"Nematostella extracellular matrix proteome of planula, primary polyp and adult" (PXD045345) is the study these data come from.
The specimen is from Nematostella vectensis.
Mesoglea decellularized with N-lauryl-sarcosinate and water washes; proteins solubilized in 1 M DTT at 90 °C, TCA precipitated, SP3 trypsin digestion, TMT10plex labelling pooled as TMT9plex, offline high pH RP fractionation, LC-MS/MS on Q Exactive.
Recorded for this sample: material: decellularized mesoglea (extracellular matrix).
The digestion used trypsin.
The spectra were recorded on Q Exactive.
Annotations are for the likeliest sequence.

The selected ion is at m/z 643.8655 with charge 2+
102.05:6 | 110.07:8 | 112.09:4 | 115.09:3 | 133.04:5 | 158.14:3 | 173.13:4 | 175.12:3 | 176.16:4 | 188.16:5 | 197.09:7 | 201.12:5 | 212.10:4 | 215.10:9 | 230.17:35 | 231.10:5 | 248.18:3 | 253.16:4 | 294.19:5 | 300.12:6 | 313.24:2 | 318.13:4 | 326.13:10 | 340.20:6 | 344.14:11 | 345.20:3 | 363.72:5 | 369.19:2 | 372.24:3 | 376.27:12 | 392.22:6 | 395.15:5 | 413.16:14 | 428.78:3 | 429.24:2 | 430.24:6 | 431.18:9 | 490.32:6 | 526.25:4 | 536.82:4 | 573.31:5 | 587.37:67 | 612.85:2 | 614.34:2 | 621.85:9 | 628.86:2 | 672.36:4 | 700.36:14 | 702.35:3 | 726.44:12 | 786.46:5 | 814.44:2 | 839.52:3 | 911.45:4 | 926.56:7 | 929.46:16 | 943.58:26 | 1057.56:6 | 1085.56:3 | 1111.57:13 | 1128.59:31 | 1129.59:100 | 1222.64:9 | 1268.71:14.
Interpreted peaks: 376.27 -> y1+ +K[TMT6plex]; 490.32 -> y2+ +N; 587.37 -> y3+ +P; 372.24 -> y4++ +R; 428.78 -> y5++ +L; 943.58 -> y6+ +S; 536.82 -> y7++ +E; 215.10 -> b2+ +[Acetyl]-AT; 344.14 -> b3+ +E; 431.18 -> b4+ +S; 700.36 -> b6+ +LR; 911.45 -> b8+ +PN; 726.44 -> y4-NH3+; 363.72 -> y4-NH3++; 839.52 -> y5-NH3+; 926.56 -> y6-NH3+; 197.09 -> b2-H2O+; 326.13 -> b3-H2O+; 413.16 -> b4-H2O+; 526.25 -> b5-H2O+; 672.36 -> a6+; 300.12 -> internal-TES-H2O; 318.13 -> internal-TES; 102.05 -> E immonium; 112.09 -> R-NH3 immonium; 230.17 -> intact tag
Candidate sequences:
  [Acetyl]-ATESLRPNK[TMT6plex] (firm)
Chemical formula: C52[13C]4H96N15[15N]O18
Theoretical neutral mass: 1285.7193 Da
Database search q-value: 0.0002
Protein: NudC domain-containing protein 1 (NEMVEDRAFT_v1g235501, A7SHY3)
Location: 2-10
Species: Nematostella vectensis
Observed mass: 1285.716 Da